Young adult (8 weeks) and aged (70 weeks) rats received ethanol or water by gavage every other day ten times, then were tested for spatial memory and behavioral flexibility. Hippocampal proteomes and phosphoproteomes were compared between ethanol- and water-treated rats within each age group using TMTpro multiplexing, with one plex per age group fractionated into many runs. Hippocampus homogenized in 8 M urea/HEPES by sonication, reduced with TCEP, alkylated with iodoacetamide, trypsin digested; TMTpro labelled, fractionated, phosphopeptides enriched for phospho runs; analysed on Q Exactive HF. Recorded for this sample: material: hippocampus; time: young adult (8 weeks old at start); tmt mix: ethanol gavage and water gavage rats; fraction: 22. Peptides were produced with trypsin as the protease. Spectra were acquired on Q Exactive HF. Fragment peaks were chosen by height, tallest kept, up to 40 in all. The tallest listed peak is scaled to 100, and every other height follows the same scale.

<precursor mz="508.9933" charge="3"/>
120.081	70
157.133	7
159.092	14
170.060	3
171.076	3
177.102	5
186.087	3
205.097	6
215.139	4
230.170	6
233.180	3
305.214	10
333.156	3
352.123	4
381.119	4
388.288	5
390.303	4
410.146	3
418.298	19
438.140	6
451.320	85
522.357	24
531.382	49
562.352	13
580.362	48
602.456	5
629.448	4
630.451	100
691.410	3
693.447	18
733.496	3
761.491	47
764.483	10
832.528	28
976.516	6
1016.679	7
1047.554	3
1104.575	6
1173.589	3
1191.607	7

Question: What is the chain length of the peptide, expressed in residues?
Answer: It has 8 residues.

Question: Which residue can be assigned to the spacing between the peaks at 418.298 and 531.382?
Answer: Gap 113.084: leucine or isoleucine (L/I), residue mass 113.084.

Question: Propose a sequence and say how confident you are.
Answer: [+304.2071]-LLVMALEK[+304.2071]
Posterior probability: 0.99

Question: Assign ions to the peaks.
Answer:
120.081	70 unassigned
157.133	7 unassigned
159.092	14 unassigned
170.060	3 unassigned
171.076	3 unassigned
177.102	5 unassigned
186.087	3 unassigned
205.097	6 unassigned
215.139	4 unassigned
230.170	6 unassigned
233.180	3 unassigned
305.214	10 tag ion
333.156	3 unassigned
352.123	4 unassigned
381.119	4 unassigned
388.288	5 unassigned
390.303	4 a1
410.146	3 unassigned
418.298	19 b1
438.140	6 unassigned
451.320	85 y1
522.357	24 unassigned
531.382	49 b2
562.352	13 y2-H2O
580.362	48 y2
602.456	5 a3
629.448	4 unassigned
630.451	100 b3
691.410	3 unassigned
693.447	18 y3
733.496	3 a4
761.491	47 b4
764.483	10 y4
832.528	28 b5
976.516	6 unassigned
1016.679	7 unassigned
1047.554	3 unassigned
1104.575	6 unassigned
1173.589	3 unassigned
1191.607	7 unassigned

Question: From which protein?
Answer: Malic enzyme (Me3, A0A0G2K4C6), residues 401 to 408.

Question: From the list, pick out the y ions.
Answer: y1, y2, y3 and y4.